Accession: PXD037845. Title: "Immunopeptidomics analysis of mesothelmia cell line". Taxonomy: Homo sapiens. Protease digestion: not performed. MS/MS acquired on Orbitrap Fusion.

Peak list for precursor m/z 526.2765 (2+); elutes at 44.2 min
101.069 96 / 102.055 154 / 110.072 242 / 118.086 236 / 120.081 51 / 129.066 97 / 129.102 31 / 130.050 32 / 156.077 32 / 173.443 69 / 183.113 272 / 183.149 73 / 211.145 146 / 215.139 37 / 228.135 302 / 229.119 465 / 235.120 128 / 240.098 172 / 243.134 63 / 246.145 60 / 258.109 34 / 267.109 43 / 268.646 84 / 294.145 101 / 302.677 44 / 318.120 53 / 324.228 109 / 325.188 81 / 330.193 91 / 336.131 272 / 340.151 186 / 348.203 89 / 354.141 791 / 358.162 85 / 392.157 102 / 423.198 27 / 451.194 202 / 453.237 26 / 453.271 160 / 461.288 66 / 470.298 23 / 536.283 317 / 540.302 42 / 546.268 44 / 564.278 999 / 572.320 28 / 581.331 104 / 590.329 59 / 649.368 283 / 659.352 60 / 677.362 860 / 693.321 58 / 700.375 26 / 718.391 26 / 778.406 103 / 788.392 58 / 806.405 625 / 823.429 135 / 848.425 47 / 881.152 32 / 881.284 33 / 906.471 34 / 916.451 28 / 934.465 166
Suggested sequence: SEHPLLEQV (99%)
PTMs: none
Precursor error: +3.7 ppm
Explained intensity: 80%
Cleavages seen: 6 of 8
From protein: Polyhomeotic-like protein 3 (PHC3, Q8NDX5)
Species: Homo sapiens
Precursor neutral mass: 1050.538 Da
Labelled peaks:
mz,ion
102.055,Imm-E
110.072,Imm-H
118.086,y1
183.149,internal-PL-CO
211.145,internal-PL
215.139,internal-LE-CO
228.135,y2-H2O
229.119,y2-NH3
235.120,internal-HP
240.098,internal-EQ-H2O
243.134,internal-LE
246.145,y2
258.109,internal-EQ
267.109,internal-EH
324.228,internal-PLL
336.131,b3-H2O
348.203,internal-HPL
354.141,b3
358.162,y3-NH3
423.198,a4
451.194,b4
453.271,internal-PLLE
461.288,internal-HPLL
536.283,a5
546.268,b5-H2O
564.278,b5
581.331,internal-PLLEQ
649.368,a6
659.352,b6-H2O
677.362,b6
778.406,a7
788.392,b7-H2O
806.405,b7
906.471,a8
916.451,b8-H2O
934.465,b8